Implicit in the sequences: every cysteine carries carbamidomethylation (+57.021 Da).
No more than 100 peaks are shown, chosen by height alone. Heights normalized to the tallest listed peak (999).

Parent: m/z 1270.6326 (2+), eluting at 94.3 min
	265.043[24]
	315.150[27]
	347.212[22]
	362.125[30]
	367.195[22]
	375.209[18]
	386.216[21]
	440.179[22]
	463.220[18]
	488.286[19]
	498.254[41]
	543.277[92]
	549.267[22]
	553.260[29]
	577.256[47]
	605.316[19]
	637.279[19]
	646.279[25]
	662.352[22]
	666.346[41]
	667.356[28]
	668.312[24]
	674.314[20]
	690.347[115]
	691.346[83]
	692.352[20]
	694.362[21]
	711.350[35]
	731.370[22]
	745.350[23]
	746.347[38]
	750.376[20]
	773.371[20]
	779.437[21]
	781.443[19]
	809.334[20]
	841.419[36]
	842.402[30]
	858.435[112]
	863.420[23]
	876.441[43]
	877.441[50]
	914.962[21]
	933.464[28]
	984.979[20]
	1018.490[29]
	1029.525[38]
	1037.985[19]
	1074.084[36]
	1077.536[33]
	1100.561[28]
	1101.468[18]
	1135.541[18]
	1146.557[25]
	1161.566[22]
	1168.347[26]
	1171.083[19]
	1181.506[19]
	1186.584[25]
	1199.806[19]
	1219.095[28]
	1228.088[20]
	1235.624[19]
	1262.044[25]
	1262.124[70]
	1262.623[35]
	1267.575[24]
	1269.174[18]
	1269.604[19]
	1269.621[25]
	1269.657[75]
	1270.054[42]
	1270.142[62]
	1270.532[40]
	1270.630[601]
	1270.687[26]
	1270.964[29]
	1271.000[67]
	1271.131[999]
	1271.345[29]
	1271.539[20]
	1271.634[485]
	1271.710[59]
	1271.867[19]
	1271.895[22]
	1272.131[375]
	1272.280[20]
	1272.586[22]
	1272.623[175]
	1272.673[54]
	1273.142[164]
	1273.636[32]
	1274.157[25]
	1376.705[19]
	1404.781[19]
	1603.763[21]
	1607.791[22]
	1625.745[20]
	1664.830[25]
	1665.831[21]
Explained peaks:
367.195 → y3 +GYK
553.260 → y5 +DA
666.346 → y6 +L
779.437 → y7 +I
1029.525 → y9 +YS
1100.561 → y10 +A
1376.705 → y12 +IY
1607.791 → y15 +SGS
1664.830 → y16 +G
543.277 → b5
690.347 → b6 +F
876.441 → b8 +SV
933.464 → b9 +G
1077.536 → b11 +SG
1161.566 → y22-H2O²⁺
858.435 → b8-H2O
1146.557 → b12-H2O
662.352 → a6
1262.124 → prec-NH3²⁺
1270.630 → prec²⁺
691.346 → b6 13C
692.352 → b6 13C2
1262.623 → prec-NH3²⁺ 13C
1665.831 → y16 13C
What it could be:
- ISDNLFSVGSGSIYAYSILDAGYK, probability 50%
- ISDNIFSVGSGSIYAYSILDAGYK, probability 50%
I/L variants: identical fragment masses.

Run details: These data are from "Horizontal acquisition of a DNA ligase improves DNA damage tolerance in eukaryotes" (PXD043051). Material from Adineta vaga was analysed. Recorded for this sample: material: whole animal soluble protein extract. enzyme=trypsin. Instrument used: timsTOF Pro.